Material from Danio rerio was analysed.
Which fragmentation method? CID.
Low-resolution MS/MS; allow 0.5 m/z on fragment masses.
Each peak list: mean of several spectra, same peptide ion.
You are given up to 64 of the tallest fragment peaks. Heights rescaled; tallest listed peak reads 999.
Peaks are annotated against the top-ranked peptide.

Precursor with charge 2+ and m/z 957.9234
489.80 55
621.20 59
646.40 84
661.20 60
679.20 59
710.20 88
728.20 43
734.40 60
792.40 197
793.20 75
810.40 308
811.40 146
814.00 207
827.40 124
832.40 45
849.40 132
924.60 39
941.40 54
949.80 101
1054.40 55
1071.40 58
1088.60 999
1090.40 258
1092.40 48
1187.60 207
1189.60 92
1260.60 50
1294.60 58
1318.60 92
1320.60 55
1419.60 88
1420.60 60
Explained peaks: 621.20: y5, 710.20: b6-H2O, 728.20: b6, 734.40: y6, 810.40: b7-NH3, 811.40: b7-NH3 M+1, 827.40: b7, 924.60: b8, 949.80: precursor-NH3++, 1071.40: y9-NH3, 1088.60: y9, 1187.60: y10, 1294.60: b11, 1318.60: y11, 1419.60: y12, 1420.60: y12 M+1
Ranking:
- MSNYTMVPQEIMDNNK: 99%
PTMs: none
Bonds covered: 7 of 15